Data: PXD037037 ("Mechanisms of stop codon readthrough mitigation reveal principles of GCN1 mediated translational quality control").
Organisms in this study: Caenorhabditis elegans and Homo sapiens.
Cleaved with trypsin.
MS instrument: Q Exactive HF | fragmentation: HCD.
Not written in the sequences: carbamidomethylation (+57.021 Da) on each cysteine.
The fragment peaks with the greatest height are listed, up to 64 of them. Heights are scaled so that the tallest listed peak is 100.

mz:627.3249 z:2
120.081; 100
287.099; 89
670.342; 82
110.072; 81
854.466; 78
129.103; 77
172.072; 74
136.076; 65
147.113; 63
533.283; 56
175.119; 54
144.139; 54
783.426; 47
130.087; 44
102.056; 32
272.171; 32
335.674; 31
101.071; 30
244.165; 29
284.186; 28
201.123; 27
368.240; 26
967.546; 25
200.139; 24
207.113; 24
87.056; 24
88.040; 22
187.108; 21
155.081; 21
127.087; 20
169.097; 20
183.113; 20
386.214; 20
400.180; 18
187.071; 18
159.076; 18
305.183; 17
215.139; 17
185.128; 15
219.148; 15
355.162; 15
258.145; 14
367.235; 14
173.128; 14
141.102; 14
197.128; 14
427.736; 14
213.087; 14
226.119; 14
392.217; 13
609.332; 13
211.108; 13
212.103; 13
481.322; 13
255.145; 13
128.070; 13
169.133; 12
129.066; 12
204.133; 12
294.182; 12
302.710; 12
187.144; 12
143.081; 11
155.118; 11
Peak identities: 87.056 -> a1, 88.040 -> imm(D), 110.072 -> imm(H), 120.081 -> imm(F), 172.072 -> b2, 175.119 -> y1, 185.128 -> int. IA, 212.103 -> int. NP, 255.145 -> y2-NH3, 272.171 -> y2, 287.099 -> b3, 335.674 -> y5^2, 386.214 -> y3, 392.217 -> y6^2, 400.180 -> b4, 427.736 -> y7^2, 533.283 -> y4, 670.342 -> y5, 783.426 -> y6, 854.466 -> y7, 967.546 -> y8
Hits:
1. NGDIALHFNPR (high, 99%)
Mods: none; Formula: C55H84N18O16; Error: +3.2 ppm; Intensity explained: 48%; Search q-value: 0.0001; Protein: 32 kDa beta-galactoside-binding lectin lec-3 (lec-3, Q09581); Position in protein: 186-196; Taxon: Caenorhabditis elegans; Precursor neutral mass: 1252.635 Da; Stretches of unproven order: N1-G2